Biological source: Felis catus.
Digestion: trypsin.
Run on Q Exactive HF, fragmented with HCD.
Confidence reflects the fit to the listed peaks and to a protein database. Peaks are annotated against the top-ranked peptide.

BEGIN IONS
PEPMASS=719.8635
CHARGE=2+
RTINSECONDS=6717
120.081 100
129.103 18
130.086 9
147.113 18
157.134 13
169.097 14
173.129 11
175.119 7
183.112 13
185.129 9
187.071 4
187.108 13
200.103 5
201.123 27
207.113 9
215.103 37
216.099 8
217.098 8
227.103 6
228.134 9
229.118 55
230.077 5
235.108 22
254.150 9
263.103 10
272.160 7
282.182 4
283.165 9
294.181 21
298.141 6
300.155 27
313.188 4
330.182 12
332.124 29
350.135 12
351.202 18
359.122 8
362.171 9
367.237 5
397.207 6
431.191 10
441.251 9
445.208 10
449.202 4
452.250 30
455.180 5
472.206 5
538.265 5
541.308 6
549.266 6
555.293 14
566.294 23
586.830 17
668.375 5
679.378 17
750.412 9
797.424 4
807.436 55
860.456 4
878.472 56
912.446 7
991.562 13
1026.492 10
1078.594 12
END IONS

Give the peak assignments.
147.113: y1
294.181: y2
441.251: y3
555.293: y4
668.375: y5
797.424: y6
912.446: y7
1026.492: y8
229.118: b2
300.155: b3
129.103: y1-18
130.086: y1-17
538.265: y4-17
201.123: a2
272.160: a3
359.122: int. NDE
472.206: int. LNDE
120.081: F immonium

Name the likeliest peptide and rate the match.
LDALNDEINFFK (secure, 99%)
Probably co-isolated: VDFSLAGALNTGFK [z=2] - b2 215.103, y3 351.202, b3 362.171, b4 449.202, y4 452.250, y5 566.294, y6 679.378, y7 750.412, y8 807.436, y9 878.472, y10 991.562, y11 1078.594